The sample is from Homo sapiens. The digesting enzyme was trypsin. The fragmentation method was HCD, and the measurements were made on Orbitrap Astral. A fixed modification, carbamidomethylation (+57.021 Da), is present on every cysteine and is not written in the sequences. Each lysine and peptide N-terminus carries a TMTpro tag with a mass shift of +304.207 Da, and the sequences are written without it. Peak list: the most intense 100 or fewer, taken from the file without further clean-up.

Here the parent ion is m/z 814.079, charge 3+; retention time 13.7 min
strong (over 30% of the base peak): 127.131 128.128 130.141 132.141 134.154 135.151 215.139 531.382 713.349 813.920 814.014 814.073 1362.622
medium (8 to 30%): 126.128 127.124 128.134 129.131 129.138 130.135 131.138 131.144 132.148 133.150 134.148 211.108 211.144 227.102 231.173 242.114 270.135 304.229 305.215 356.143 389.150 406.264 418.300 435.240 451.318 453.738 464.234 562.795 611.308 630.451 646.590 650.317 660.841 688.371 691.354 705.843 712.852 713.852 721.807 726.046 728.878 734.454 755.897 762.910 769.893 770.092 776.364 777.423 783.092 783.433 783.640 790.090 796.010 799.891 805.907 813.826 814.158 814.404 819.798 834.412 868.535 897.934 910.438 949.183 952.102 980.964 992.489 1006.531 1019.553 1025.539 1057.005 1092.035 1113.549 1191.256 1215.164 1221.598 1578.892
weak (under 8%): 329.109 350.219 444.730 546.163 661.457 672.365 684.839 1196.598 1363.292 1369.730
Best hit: TFSHELSDFGLESTAGEIPV
Confidence: 99%
Lower-ranked matches: n/a
Modified residues: only the fixed ones
Formula: C103[13C]7H167N23[15N]2O37
Bonds covered: 12 of 19
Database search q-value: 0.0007
From protein: Protein disulfide-isomerase A3 (PDIA3, P30101)
Position in protein: 306-325
Organism: Homo sapiens
Residues whose order the peaks leave open: F2-H4, S7-D8, S13-G16, P19-V20
Annotated peaks: 126.128: tag reporter | 127.124: tag reporter | 127.131: tag reporter | 128.128: tag reporter | 128.134: tag reporter | 129.131: tag reporter | 129.138: tag reporter | 130.135: tag reporter | 130.141: tag reporter | 131.138: tag reporter | 131.144: tag reporter | 132.141: tag reporter | 132.148: tag reporter | 133.150: tag reporter | 134.148: tag reporter | 134.154: tag reporter | 135.151: tag reporter | 215.139: y2 | 305.215: whole tag | 406.264: b1 | 444.730: b5-H2O^2 | 453.738: b5^2 | 611.308: b8^2 | 684.839: b9^2 | 713.349: b10^2 | 713.852: b10^2 M+1 | 769.893: b11^2 | 777.423: b4 | 834.412: b12^2 | 992.489: b16^2 | 1019.553: b6 | 1057.005: b17^2 | 1113.549: b18^2 | 1221.598: b8